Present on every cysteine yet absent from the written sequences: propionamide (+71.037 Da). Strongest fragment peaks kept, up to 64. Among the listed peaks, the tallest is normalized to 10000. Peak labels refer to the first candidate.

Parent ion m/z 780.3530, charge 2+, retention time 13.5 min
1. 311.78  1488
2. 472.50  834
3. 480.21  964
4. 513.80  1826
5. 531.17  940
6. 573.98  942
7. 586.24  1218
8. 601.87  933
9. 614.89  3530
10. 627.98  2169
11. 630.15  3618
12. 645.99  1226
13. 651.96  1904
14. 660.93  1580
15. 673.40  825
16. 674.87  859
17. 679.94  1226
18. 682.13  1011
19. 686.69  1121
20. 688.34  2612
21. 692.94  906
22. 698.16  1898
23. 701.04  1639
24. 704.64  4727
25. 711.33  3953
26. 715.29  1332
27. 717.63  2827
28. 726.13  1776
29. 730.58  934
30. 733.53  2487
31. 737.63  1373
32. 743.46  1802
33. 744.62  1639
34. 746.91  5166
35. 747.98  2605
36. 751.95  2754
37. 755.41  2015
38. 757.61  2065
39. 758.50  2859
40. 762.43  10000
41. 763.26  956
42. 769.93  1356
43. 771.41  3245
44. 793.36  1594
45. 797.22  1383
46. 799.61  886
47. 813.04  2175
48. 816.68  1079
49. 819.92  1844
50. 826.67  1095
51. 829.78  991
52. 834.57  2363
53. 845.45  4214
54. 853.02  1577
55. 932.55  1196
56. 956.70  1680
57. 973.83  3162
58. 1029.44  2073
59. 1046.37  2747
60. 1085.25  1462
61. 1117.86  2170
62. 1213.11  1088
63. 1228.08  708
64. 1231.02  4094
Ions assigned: 586.24: y6 | 673.40: y7 | 845.45: y9 | 1046.37: y11 | 688.34: y14^2 | 627.98: b6 | 715.29: b7 | 1228.08: y13-H2O | 698.16: b7-NH3 | 1085.25: b12-NH3 | 771.41: prec-H2O^2
Sequences that fit: {"LAEAENSDGSGAEGPR": "near certain, 99%"}
Precursor error: +3.5 ppm
Bond coverage: 6 of 15
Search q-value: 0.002
Protein: Chaperone protein ClpB (clpB, A0ABQ0EA23)
Location: 518-533
Organism: Desulfovibrio falkowii
Precursor neutral mass: 1558.691 Da
Order not fixed by the main ion series: L1-A2, E3-E5, D8-G9, G11-R16

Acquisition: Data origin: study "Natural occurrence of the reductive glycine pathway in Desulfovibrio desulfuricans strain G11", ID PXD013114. The biological source of the sample is Desulfovibrio falkowii. The sample: strain: G11 (DSM 7057); material: cells; medium: heterotrophic (acetate/H2/CO2/sulphate); time: late exponential phase. The digestion used trypsin. Fragmentation: CID; instrument: LTQ Orbitrap. Fragment m/z values are accurate only to about 0.5.